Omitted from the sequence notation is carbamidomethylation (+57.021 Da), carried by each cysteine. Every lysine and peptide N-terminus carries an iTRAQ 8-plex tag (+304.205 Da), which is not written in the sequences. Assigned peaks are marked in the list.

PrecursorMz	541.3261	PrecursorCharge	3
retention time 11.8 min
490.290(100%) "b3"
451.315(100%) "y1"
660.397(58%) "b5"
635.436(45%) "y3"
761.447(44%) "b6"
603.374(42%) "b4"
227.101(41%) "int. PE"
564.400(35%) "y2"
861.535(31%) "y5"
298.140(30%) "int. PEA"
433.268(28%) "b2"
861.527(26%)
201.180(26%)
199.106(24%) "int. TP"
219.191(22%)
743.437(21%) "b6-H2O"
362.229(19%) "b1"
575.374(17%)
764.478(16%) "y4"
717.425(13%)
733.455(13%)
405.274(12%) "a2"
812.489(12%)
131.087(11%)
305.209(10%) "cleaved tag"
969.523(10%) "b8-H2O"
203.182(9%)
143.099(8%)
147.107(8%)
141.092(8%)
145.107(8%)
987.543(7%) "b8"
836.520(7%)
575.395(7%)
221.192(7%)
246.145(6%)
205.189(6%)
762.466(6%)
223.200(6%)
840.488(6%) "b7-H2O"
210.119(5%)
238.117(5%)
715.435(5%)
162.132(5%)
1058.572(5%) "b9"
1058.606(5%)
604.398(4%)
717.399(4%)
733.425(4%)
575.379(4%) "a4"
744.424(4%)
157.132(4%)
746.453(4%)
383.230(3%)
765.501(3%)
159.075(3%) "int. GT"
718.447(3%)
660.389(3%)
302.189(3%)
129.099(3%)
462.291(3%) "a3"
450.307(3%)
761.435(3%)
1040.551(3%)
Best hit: GAGIGTPEAIK
Match probability: 99%
Formula: C58[13C]14H124N18[15N]2O21 | Error: -5.9 ppm | Intensity explained: 70% | Bond coverage: 10 of 10 | Observed mass: 1620.956 Da

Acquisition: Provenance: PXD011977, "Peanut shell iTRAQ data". The sample derives from Arachis hypogaea. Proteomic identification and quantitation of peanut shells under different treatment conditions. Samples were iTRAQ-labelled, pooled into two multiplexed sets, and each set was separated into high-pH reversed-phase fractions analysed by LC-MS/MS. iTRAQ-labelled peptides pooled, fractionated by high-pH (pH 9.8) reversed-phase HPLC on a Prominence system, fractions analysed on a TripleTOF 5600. Conditions of this sample: run type: fraction series; material: shell; extract: high-pH reversed-phase peptide fraction; itraq channels: mixed treatment conditions. Proteolysis was carried out with trypsin. Data acquired on TripleTOF 5600.